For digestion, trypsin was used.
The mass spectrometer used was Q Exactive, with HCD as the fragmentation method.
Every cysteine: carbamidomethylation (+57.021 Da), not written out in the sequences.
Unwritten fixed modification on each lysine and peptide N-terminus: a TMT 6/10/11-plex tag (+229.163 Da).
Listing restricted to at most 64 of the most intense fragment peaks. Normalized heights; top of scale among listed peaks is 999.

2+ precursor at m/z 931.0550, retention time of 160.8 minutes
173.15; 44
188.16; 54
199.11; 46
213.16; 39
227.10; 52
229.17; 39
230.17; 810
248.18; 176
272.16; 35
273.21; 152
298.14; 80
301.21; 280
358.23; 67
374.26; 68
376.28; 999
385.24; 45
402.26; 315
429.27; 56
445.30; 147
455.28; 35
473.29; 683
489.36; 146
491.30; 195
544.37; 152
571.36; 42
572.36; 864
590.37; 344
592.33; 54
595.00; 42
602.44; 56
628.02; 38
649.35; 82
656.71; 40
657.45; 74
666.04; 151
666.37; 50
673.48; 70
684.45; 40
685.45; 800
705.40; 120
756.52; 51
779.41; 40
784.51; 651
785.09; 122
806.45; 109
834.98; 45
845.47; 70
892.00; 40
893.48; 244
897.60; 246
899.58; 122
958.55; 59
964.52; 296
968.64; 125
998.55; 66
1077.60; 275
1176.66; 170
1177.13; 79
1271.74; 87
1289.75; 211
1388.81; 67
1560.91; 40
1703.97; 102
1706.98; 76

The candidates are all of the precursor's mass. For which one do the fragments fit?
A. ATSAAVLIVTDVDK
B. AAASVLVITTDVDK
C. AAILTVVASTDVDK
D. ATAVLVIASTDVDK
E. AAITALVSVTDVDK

D. Compare the matched b and y ions: 9 for A, 8 for B, 12 for C, 21 for D and 8 for E.

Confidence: 99%
Labelled peaks: 376.28 y1; 572.36 b4; 230.17 intact tag; 685.45 b5; 473.29 b3; 784.51 b6; 590.37 y3; 402.26 b2; 964.52 y7; 301.21 b1; 1077.60 y8; 897.60 b7; 893.48 y6; 1289.75 y10; 491.30 y2; 1176.66 y9; 544.37 a4; 273.21 a1; 445.30 a3; 968.64 b8; 705.40 y4; 806.45 y5; 1271.74 b11; 657.45 a5; 374.26 a2; 1388.81 y11; 756.52 a6; 385.24 int. TAVL; 1560.91 y13; 213.16 int. VL; 272.16 int. TAV; 455.28 b3-H2O